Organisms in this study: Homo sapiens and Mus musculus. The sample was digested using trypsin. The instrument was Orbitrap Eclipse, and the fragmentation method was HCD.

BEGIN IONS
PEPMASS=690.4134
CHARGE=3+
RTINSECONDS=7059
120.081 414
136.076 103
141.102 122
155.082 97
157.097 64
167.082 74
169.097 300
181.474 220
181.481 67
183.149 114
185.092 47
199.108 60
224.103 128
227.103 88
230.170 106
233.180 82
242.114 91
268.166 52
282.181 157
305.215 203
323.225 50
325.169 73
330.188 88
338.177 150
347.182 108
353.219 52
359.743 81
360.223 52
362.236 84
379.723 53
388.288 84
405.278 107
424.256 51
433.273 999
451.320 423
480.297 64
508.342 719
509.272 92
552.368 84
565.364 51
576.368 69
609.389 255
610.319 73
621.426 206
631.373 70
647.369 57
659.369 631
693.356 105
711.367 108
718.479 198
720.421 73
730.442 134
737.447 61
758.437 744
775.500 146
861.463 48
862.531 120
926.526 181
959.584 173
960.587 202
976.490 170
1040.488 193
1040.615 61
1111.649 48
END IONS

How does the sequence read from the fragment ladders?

At charge 3+, a precursor m/z of 690.4134 gives a neutral mass of 2068.218 Da.

The y ions, taken from the C-terminus, build up from water plus a proton (19.018):
y1 451.320: +432.302 = K(+304.21)
y2 508.342: +57.022 = G
y3 621.426: +113.084 = L/I
y4 718.479: +97.053 = P
y5 775.500: +57.021 = G
y6 862.531: +87.031 = S
y7 959.584: +97.053 = P
Delta mass, final y ion to intact peptide (MH+): 1109.64 = residues left unassigned

We read the b series from the N-terminus, starting from a proton (1.007):
b1 433.273: +432.266 = Q with the terminal +304.21
b3 659.369: +226.096 = a gap that may be E + P (this step gives no order)
b4 758.437: +99.068 = V
b6 926.526: +168.089 = a gap that may be A + P (this step gives no order)

Across the two ladders, b 926.526 to the complement of y 959.584: 184.12 = a gap that may be A + L/I (this step gives no order)

So far the sequence reads [TMTpro]-Q<226.096>V<168.089><184.12>PSGPLGK[TMTpro], with masses in place of the unread parts. L = Leu or Ile.

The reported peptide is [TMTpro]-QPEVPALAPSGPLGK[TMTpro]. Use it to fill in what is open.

PE accounts for the 226.096 gap (calc. 226.095).
PA accounts for the 168.089 gap (calc. 168.090).
LA accounts for the 184.12 gap (calc. 184.121).
The peptide's calculated mass is 2068.218 Da.

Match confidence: 99%
Ion assignments: internal PA-CO 141.102 | internal GP 155.082 | internal PS-CO 157.097 | internal PS-H2O 167.082 | internal PA 169.097 | internal PS 185.092 | internal PE-CO 199.108 | internal PSG-H2O 224.103 | internal PE 227.103 | internal PSG 242.114 | internal VPA 268.166 | internal PAL 282.181 | intact tag 305.215 | internal PALA 353.219 | y4²⁺ 359.743 | a1 405.278 | b1 433.273 | y1 451.320 | y7²⁺ 480.297 | y2 508.342 | internal PSGPLG 509.272 | y3 621.426 | a3 631.373 | b3 659.369 | y4 718.479 | a4 730.442 | b4 758.437 | y5 775.500 | y6 862.531 | b6 926.526 | y7 959.584 | y7 13C 960.587